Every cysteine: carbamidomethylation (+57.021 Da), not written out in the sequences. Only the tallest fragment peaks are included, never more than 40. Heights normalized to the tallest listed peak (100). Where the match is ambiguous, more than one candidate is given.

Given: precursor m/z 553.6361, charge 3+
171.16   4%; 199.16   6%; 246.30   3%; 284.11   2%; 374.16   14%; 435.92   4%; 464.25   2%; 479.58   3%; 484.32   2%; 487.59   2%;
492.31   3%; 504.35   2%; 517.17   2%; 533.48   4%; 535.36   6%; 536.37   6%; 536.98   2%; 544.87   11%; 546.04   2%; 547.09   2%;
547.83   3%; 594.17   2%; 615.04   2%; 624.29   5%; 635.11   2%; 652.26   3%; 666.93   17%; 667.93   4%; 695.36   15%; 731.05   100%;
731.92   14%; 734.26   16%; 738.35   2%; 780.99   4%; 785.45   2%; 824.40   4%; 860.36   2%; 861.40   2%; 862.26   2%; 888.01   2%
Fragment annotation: 594.17 [y5], 695.36 [y13++], 731.05 [y14++ +A], 199.16 [b2 +VV], 533.48 [b11++], 171.16 [a2], 547.83 [precursor-H2O+++]
Rank 1: VVAGPGDKPMIGVQYK (confidence 90%)
Mods: none
Elemental formula: C75H123N19O21S
Calculated monoisotopic mass: 1657.8862 Da
Precursor mass error: +0.2 ppm
Explained intensity: 47%
Source protein: Heat shock protein 70 (KP509_17G068300, A0A8T2SX32)
Location: 95-110
Species: Ceratopteris richardii
Stretches of unproven order: G4-I11, G12-K16

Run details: The biological material was derived from Ceratopteris richardii. Proteins were subjected to digestion with trypsin. Spectrometer: Orbitrap Fusion. Fragment tolerance: 0.5 m/z.